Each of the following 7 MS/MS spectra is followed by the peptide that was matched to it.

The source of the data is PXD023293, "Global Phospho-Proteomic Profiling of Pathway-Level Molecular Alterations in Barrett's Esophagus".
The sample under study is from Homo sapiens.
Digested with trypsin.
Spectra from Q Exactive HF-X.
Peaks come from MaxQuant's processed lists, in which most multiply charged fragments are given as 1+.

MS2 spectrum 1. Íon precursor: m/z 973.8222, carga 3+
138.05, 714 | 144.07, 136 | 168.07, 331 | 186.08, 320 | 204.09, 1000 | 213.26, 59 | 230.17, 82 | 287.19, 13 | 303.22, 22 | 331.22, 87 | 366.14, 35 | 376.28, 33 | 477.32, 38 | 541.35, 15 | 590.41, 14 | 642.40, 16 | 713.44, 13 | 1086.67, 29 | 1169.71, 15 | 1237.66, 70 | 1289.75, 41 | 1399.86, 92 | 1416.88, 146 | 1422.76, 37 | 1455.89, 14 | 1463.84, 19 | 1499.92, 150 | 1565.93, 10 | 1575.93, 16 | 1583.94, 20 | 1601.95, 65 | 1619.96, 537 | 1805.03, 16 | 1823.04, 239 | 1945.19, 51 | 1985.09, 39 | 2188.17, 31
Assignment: (tmt)-TPLTAN(HexNAc5Hex3)ITK(tmt) picked at isotope +1
Probability: 90%
Modified residues: a TMT 6/10/11-plex tag on the N-terminus, an N-glycan of composition HexNAc5Hex3 on N6 and a TMT 6/10/11-plex tag on K9; Formula: C116[13C]8H210N18[15N]2O58; Cleavages seen: 7 of 8; Measured neutral mass: 2918.445 Da (M+1 peak)
Interpreted peaks: [(204.09, "HexNAc oxonium"), (138.05, "HexNAc fragment oxonium"), (1619.96, "Y1"), (168.07, "HexNAc-2H2O oxonium"), (186.08, "HexNAc-H2O oxonium"), (1823.04, "Y2"), (1416.88, "Y0"), (144.07, "HexNAc fragment oxonium"), (331.22, "b1"), (230.17, "tag ion"), (1985.09, "Y3"), (477.32, "y2"), (366.14, "HexHexNAc oxonium"), (376.28, "y1"), (1086.67, "y8"), (303.22, "a1"), (642.40, "b4"), (541.35, "b3"), (590.41, "y3"), (287.19, "y3-17^2"), (713.44, "b5")]

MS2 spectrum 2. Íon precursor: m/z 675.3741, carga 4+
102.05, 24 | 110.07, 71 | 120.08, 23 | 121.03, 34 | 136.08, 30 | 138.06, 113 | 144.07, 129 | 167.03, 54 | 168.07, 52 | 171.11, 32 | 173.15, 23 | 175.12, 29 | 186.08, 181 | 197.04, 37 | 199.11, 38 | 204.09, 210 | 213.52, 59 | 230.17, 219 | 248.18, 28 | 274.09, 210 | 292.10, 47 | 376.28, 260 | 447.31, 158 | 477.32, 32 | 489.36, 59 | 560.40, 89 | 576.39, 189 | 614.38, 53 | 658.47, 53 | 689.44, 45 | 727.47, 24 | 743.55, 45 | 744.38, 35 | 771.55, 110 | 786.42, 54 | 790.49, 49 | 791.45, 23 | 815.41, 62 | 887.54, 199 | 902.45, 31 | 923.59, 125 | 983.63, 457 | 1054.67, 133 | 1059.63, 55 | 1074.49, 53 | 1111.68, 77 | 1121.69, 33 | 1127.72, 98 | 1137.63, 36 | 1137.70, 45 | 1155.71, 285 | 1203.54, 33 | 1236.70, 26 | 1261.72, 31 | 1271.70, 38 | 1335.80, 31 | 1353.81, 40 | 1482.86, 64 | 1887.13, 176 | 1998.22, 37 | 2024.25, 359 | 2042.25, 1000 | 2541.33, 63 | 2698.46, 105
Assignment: (tmt)-AK(tmt)LPDATPTELAK(tmt) with O-linked sugar of composition HexNAc1Hex1NeuAc1 (+656.228 Da) (unlocalised)
Probability: 90%
Measured neutral mass: 2697.467 Da
Interpreted peaks: [(2042.25, "Y0"), (983.63, "b5"), (1155.71, "b7"), (376.28, "y1"), (230.17, "tag ion"), (274.09, "NeuAc-H2O oxonium"), (204.09, "HexNAc oxonium"), (887.54, "y6"), (186.08, "HexNAc-H2O oxonium"), (447.31, "y2"), (1054.67, "b6"), (144.07, "HexNAc fragment oxonium"), (138.06, "HexNAc fragment oxonium"), (771.55, "b3"), (1127.72, "a7"), (560.40, "y3"), (1482.86, "b10"), (1059.63, "y8"), (658.47, "b2"), (168.07, "HexNAc-2H2O oxonium"), (790.49, "y5"), (292.10, "NeuAc oxonium"), (743.55, "a3"), (689.44, "y4"), (1137.70, "b7-18"), (1353.81, "b9"), (1271.70, "y10"), (199.11, "int. TP"), (171.11, "int. TP-28"), (1335.80, "b9-18"), (102.05, "immonium E")]

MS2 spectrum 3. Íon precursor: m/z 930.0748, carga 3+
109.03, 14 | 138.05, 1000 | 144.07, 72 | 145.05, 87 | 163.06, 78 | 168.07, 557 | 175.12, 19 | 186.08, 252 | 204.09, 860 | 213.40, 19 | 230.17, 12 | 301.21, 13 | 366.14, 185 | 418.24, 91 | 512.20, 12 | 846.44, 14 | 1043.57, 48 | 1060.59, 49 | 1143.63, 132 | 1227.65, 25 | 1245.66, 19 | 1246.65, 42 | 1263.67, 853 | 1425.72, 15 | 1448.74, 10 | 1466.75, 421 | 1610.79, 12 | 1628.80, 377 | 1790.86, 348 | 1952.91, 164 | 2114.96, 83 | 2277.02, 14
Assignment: (tmt)-AIN(HexNAc3Hex6Fuc1)DTAAR
Probability: 90%
Modified residues: a TMT 6/10/11-plex tag on the N-terminus and an N-glycan of composition HexNAc3Hex6Fuc1 on N3; Formula: C107[13C]4H187N16[15N]O64; Mass error: +0.7 ppm; Cleavages seen: 3 of 7; Measured neutral mass: 2787.203 Da
Interpreted peaks: [(138.05, "HexNAc fragment oxonium"), (204.09, "HexNAc oxonium"), (1263.67, "Y1"), (168.07, "HexNAc-2H2O oxonium"), (1466.75, "Y2"), (1628.80, "Y3"), (1790.86, "Y4"), (186.08, "HexNAc-H2O oxonium"), (366.14, "HexHexNAc oxonium"), (1952.91, "Y5"), (418.24, "y4"), (144.07, "HexNAc fragment oxonium"), (1060.59, "Y0"), (175.12, "y1"), (301.21, "b1"), (512.20, "HexHexNAcFuc oxonium"), (230.17, "tag ion")]

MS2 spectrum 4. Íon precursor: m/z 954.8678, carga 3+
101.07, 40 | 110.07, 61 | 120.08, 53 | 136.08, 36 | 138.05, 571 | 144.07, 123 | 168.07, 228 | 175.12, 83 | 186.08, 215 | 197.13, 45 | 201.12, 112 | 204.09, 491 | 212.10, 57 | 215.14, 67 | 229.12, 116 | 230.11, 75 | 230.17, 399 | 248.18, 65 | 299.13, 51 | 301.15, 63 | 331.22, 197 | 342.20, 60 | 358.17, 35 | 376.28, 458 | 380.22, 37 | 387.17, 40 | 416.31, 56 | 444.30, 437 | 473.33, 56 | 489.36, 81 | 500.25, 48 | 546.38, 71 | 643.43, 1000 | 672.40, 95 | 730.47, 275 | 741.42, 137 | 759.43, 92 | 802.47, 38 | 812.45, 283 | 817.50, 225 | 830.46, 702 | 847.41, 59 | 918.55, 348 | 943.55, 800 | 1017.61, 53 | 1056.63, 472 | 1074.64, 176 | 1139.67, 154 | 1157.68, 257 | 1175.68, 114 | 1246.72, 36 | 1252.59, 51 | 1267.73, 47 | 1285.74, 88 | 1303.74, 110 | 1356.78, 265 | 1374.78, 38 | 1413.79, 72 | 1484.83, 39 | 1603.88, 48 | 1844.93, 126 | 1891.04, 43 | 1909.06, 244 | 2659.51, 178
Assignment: (tmt)-TIPMSAIITQAGATGVTSSPGIK(tmt) with O-linked sugar of composition HexNAc1 (+203.079 Da) (unlocalised)
Probability: 90%
Measured neutral mass: 2861.582 Da
Interpreted peaks: [(643.43, "y4"), (943.55, "b7"), (830.46, "b6"), (138.05, "HexNAc fragment oxonium"), (204.09, "HexNAc oxonium"), (1056.63, "b8"), (376.28, "y1"), (444.30, "b2"), (230.17, "tag ion"), (918.55, "y7"), (812.45, "b6-18"), (730.47, "y5"), (1356.78, "b11"), (1157.68, "b9"), (168.07, "HexNAc-2H2O oxonium"), (817.50, "y6"), (186.08, "HexNAc-H2O oxonium"), (331.22, "b1"), (2659.51, "Y0"), (1074.64, "y9"), (1139.67, "b9-18"), (741.42, "b5-18"), (144.07, "HexNAc fragment oxonium"), (1175.68, "y10"), (201.12, "int. VT"), (1303.74, "y12"), (672.40, "b4"), (759.43, "b5"), (1285.74, "b10"), (489.36, "y2"), (230.11, "int. TQ"), (1413.79, "b12"), (546.38, "y3"), (215.14, "int. IT"), (301.15, "int. TQA"), (212.10, "int. TQ-18"), (416.31, "a2"), (1017.61, "y8"), (500.25, "int. PMSAI"), (1603.88, "y15"), (1267.73, "b10-18"), (197.13, "int. IT-18"), (101.07, "immonium Q"), (387.17, "int. PMSA"), (1484.83, "b13"), (1374.78, "y13"), (802.47, "a6"), (1246.72, "y11"), (358.17, "int. TQAG")]

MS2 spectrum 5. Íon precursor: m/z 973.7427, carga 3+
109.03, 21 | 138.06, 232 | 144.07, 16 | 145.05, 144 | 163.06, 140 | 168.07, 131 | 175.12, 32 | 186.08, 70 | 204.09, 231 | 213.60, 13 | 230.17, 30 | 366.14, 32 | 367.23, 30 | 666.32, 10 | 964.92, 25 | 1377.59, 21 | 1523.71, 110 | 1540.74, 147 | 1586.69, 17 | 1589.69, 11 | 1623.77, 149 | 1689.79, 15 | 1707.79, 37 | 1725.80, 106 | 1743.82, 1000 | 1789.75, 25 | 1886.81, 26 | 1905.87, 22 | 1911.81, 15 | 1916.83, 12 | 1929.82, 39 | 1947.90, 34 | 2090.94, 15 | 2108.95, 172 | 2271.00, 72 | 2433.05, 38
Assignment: (tmt)-HSN(HexNAc2Hex6)GSYSAFGER
Probability: 90%
Modified residues: a TMT 6/10/11-plex tag on the N-terminus and an N-glycan of composition HexNAc2Hex6 on N3; Formula: C115[13C]4H184N21[15N]O62; Mass error: +1.3 ppm; Cleavages seen: 3 of 11; Measured neutral mass: 2918.206 Da
Interpreted peaks: [(1743.82, "Y1"), (138.06, "HexNAc fragment oxonium"), (204.09, "HexNAc oxonium"), (2108.95, "Y3"), (1540.74, "Y0"), (168.07, "HexNAc-2H2O oxonium"), (2271.00, "Y4"), (186.08, "HexNAc-H2O oxonium"), (2433.05, "Y5"), (366.14, "HexHexNAc oxonium"), (175.12, "y1"), (230.17, "tag ion"), (367.23, "b1"), (144.07, "HexNAc fragment oxonium"), (666.32, "y6")]

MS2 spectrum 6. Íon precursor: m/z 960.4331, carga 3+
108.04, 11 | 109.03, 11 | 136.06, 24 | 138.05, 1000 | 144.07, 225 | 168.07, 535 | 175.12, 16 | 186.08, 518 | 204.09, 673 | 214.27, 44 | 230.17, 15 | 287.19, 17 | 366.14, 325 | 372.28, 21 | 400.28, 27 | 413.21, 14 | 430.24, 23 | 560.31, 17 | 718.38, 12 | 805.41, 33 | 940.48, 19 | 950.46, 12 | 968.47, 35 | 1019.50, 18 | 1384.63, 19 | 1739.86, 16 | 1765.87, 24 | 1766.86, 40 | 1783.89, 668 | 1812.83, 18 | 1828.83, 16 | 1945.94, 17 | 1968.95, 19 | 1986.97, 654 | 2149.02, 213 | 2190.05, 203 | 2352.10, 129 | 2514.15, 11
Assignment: (tmt)-GIC(cam)GTSYPTTSPGTR + O-linked sugar of composition HexNAc3Hex3 (+1095.397 Da) (site open)
Probability: 90%
Measured neutral mass: 2878.277 Da
Interpreted peaks: [(138.05, "HexNAc fragment oxonium"), (204.09, "HexNAc oxonium"), (1783.89, "Y0"), (1986.97, "Y1"), (168.07, "HexNAc-2H2O oxonium"), (186.08, "HexNAc-H2O oxonium"), (366.14, "HexHexNAc oxonium"), (144.07, "HexNAc fragment oxonium"), (968.47, "b7"), (805.41, "b6"), (400.28, "b2"), (430.24, "y4"), (372.28, "a2"), (940.48, "a7"), (1384.63, "y13"), (287.19, "b1"), (560.31, "b3"), (175.12, "y1"), (230.17, "tag ion"), (413.21, "y4-17"), (718.38, "b5"), (950.46, "b7-18")]

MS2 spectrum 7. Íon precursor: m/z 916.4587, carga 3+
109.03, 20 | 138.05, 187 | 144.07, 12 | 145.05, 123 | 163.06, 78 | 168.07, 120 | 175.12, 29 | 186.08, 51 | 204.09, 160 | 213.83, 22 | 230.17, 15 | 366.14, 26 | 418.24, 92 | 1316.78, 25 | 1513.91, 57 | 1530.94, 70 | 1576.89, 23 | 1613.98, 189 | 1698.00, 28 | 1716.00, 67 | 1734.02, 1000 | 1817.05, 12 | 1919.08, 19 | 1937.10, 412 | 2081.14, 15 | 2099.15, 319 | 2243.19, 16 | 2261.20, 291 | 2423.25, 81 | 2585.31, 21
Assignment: (tmt)-LK(tmt)AIN(HexNAc2Hex5)DTAAR
Probability: 90%
Modified residues: a TMT 6/10/11-plex tag on the N-terminus, a TMT 6/10/11-plex tag on K2 and an N-glycan of composition HexNAc2Hex5 on N5; Formula: C107[13C]8H197N19[15N]2O54; Mass error: +0.7 ppm; Cleavages seen: 2 of 9; Measured neutral mass: 2746.354 Da
Interpreted peaks: [(1734.02, "Y1"), (1937.10, "Y2"), (2099.15, "Y3"), (2261.20, "Y4"), (138.05, "HexNAc fragment oxonium"), (204.09, "HexNAc oxonium"), (168.07, "HexNAc-2H2O oxonium"), (418.24, "y4"), (2423.25, "Y5"), (1530.94, "Y0"), (186.08, "HexNAc-H2O oxonium"), (175.12, "y1"), (366.14, "HexHexNAc oxonium"), (230.17, "tag ion"), (144.07, "HexNAc fragment oxonium")]